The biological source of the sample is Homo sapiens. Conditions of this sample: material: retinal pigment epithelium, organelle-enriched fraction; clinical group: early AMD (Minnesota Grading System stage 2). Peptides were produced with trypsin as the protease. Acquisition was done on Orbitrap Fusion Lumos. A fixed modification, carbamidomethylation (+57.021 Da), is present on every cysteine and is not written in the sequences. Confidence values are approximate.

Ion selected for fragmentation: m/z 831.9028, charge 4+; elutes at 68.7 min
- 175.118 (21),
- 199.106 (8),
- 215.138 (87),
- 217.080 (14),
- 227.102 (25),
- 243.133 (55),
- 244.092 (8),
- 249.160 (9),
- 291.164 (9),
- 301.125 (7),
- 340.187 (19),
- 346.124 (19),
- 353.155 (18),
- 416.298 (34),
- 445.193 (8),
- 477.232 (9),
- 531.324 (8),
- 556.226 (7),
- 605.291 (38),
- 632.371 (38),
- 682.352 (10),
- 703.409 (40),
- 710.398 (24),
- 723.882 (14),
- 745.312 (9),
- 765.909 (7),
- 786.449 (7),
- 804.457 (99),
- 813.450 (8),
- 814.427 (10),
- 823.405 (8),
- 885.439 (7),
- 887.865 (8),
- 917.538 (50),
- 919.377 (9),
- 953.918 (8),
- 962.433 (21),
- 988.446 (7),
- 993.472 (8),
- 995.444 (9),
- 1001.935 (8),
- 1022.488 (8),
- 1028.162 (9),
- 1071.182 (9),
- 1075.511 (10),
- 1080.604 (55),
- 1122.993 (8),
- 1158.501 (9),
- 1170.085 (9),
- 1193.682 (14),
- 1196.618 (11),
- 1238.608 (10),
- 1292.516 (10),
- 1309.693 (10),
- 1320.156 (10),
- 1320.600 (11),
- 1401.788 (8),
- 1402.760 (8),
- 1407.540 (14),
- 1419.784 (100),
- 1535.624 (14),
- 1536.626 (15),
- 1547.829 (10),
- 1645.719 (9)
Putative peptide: IESEEVYHGTMEEDKQPEIYLTATDLKR (99%)
PTMs: none; Error: -1.4 ppm; Share of listed intensity explained: 67%; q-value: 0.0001; Protein: Interphotoreceptor matrix proteoglycan 1 (IMPG1, Q17R60); Position in protein: 330-357; Protein's organism: Homo sapiens; Neutral mass: 3323.582 Da; Residues whose order the peaks leave open: S3-K15, L26-K27
Peak assignments: y12 = 1419.784, y7 = 804.457, a2 = 215.138, y9 = 1080.604, b2 = 243.133, y8 = 917.538, y6 = 703.409, y5 = 632.371, y3 = 416.298, internal PE = 227.102, y12²⁺ = 710.398, y1 = 175.118, internal PEI = 340.187, internal ESE = 346.124, internal ES = 217.080, y10 = 1193.682, y13 = 1547.829, y27³⁺ = 1071.182, y26³⁺ = 1028.162, y4 = 531.324, b19²⁺ = 1122.993, y12-H2O = 1401.788, b17²⁺ = 1001.935, internal PE-CO = 199.106, internal SEEV = 445.193, y12-NH3 = 1402.760, y7-H2O = 786.449, y13-NH3²⁺ = 765.909